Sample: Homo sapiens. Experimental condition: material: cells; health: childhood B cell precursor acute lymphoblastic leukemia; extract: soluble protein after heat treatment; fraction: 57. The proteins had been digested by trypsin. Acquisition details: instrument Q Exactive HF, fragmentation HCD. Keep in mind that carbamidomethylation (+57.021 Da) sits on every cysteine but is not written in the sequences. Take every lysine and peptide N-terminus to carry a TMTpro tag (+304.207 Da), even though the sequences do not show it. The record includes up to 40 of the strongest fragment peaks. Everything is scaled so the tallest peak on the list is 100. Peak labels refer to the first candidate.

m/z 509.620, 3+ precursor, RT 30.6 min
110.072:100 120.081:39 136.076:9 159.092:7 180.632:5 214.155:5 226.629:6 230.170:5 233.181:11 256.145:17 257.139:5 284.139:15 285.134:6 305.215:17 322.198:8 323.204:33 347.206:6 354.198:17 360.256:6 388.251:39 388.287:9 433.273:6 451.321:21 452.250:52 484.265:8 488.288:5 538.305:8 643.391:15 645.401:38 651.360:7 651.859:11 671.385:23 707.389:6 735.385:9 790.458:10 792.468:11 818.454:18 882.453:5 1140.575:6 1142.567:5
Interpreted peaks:
110.072  imm H
452.250  b1
120.081  imm F
645.401  y3
323.204  y3 2+
671.385  b3-CH4SO
451.321  y1
818.454  b4-CH4SO
305.215  tag ion
256.145  int(PW-CO)
284.139  int(PW)
792.468  y4
735.385  b3
538.305  y6 2+
159.092  imm W
707.389  a3
285.134  int(FH)
257.139  int(FH-CO)
488.288  parent-CH4SO 3+
882.453  b4
First choice: M[Oxidation]PWFHGK 0.95
Calculated mass: 1525.8361 Da; Share of listed intensity explained: 69%; Bond coverage: 4 of 6; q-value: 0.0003; Stretches of unproven order: P2-W3, H5-G6